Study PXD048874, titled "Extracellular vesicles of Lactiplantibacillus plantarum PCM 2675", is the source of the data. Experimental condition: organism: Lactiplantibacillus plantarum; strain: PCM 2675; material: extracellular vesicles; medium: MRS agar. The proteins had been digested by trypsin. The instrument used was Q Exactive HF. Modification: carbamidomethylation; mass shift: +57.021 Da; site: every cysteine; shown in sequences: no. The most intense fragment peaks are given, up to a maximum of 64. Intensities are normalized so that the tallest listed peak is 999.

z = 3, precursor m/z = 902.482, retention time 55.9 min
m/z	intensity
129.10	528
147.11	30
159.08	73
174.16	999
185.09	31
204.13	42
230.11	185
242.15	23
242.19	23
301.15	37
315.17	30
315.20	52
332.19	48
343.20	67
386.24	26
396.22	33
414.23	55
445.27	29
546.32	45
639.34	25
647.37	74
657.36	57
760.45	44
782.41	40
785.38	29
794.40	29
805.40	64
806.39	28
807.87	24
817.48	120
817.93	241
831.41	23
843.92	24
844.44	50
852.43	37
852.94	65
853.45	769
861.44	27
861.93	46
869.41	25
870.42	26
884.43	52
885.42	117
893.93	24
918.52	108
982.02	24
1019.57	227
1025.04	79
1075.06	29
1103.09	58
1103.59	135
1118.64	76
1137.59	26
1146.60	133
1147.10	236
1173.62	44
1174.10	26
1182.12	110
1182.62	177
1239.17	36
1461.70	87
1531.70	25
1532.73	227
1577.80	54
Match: TGALASGVSQLKDGSSQVTTGLTTLQGK
How sure: 99%
Alternatives: n/a
Chemical formula: C113H197N33O43
Calculated monoisotopic mass: 2704.4243 Da
Intensity explained: 48%
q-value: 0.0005
Precursor neutral mass: 2704.424 Da
Residues whose order the peaks leave open: T1-G2, G7-V8, S9-Q17
Annotated peaks:
- 129.10: y1-H2O
- 147.11: y1
- 159.08: b2
- 204.13: y2
- 230.11: b3
- 242.15: GAL internal
- 301.15: KDG internal
- 315.17: y3-NH3
- 315.20: a4
- 332.19: y3
- 343.20: b4
- 386.24: a5
- 396.22: b5-H2O
- 414.23: b5
- 445.27: y4
- 546.32: y5
- 639.34: b8-H2O
- 647.37: y6
- 657.36: b8
- 760.45: y7
- 794.40: b17²⁺
- 817.48: y8
- 918.52: y9
- 1019.57: y10
- 1025.04: y20²⁺
- 1103.09: y22²⁺
- 1103.59: y22²⁺ M+1
- 1118.64: y11
- 1137.59: y23-H2O²⁺
- 1146.60: y23²⁺
- 1147.10: y23²⁺ M+1
- 1182.12: y24²⁺
- 1182.62: y24²⁺ M+1